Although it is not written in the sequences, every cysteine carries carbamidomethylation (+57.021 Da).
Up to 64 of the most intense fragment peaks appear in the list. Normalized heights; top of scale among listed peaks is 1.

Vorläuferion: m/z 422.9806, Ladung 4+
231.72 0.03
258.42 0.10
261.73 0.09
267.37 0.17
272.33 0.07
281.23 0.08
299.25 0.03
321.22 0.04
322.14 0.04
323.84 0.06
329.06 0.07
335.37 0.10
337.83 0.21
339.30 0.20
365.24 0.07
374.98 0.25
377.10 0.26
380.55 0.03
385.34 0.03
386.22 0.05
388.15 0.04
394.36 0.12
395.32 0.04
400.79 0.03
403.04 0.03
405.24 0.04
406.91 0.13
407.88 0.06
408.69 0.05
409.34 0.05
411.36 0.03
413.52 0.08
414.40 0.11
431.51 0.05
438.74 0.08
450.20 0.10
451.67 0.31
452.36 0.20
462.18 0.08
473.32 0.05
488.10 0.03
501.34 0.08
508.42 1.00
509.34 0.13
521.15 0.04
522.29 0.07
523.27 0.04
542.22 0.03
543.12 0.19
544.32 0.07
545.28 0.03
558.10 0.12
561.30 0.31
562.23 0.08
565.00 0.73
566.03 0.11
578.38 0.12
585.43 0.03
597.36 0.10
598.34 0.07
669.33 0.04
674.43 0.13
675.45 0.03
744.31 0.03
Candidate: QHVPVLISEDMVGHK, probability 99%
Elemental formula: C74H121N21O22S | Explained intensity: 48% | Cleavages seen: 5 of 14
Peak labels: 337.83 = b6(2+); 339.30 = y9(3+); 365.24 = b3; 377.10 = y10(3+); 394.36 = b7(2+); 451.67 = y8(2+); 462.18 = b4; 508.42 = y9(2+); 561.30 = b5; 562.23 = b5+i; 565.00 = y10(2+); 674.43 = b6; 675.45 = b6+i

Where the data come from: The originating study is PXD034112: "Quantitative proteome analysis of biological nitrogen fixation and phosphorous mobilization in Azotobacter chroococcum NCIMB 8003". Conditions of this sample: organism: Azotobacter chroococcum; strain: NCIMB 8003; material: cells. The enzyme used for digestion was trypsin. Setup: Orbitrap Fusion, CID. Fragments were measured at unit resolution, so match them within 0.5 m/z.